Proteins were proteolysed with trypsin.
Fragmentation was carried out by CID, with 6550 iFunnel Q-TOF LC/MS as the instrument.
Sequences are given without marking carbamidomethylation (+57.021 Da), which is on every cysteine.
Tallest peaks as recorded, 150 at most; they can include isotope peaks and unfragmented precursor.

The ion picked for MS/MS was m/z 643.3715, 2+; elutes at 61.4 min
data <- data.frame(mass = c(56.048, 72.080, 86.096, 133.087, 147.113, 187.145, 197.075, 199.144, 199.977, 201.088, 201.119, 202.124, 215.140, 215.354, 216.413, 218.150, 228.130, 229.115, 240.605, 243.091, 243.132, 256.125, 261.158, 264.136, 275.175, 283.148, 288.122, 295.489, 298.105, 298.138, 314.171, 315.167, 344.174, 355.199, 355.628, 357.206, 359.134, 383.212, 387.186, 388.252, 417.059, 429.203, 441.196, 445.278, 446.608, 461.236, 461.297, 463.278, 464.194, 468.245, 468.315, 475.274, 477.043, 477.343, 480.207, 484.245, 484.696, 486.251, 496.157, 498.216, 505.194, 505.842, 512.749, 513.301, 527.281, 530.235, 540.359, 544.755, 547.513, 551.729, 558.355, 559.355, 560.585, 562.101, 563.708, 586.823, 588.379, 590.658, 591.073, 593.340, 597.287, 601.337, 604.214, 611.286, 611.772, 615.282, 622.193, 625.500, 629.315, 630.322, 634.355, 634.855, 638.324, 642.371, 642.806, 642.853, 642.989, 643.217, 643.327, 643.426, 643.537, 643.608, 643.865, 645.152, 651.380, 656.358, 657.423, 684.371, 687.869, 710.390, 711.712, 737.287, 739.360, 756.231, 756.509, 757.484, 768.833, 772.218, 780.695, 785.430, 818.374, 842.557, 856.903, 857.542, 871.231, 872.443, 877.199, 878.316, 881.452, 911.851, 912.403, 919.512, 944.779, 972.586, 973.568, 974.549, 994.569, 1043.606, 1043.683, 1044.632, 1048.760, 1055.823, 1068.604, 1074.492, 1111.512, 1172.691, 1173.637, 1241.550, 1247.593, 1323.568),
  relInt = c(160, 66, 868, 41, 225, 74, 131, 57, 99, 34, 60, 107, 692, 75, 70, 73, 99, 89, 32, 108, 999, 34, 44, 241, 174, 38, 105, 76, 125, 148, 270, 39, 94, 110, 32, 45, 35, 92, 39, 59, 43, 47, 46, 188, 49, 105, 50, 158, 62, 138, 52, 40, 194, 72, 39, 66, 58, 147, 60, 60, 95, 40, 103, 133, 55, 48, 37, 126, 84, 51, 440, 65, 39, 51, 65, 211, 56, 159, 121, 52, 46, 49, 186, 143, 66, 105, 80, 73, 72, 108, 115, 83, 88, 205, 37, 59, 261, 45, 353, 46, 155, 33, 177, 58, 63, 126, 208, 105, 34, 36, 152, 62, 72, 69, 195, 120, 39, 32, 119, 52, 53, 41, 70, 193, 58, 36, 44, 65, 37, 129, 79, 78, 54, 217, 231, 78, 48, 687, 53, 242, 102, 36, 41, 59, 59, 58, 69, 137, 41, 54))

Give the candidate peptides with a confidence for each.
* IEADTVVIGIGAK - 0.99

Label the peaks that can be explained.
- Imm-V, 72.080
- Imm-L/I, 86.096
- y1, 147.113
- int. VV, 199.144
- int. EA, 201.088
- a2, 215.140
- y2, 218.150
- b2, 243.132
- y3, 275.175
- b3, 314.171
- int. ADTV, 387.186
- y4, 388.252
- b4, 429.203
- y5, 445.278
- y11-H2O^2+, 513.301
- b5, 530.235
- y6, 558.355
- y6 isotope, 559.355
- y12^2+, 586.823
- b6, 629.315
- parent-H2O^2+, 634.355
- parent-H2O^2+ isotope, 634.855
- y7, 657.423
- y8, 756.509
- y9, 857.542
- y10, 972.586
- y11, 1043.606
- b11, 1068.604

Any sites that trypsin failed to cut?
The peptide contains none.

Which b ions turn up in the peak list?
b2, b3, b4, b5, b6 and b11.

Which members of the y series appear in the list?
y1, y2, y3, y4, y5, y6, y7, y8, y9, y10, y11 and y12.

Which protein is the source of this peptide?
monodehydroascorbate reductase (NADH) (L484_024220, W9QH91, Morus notabilis), residues 297 to 309.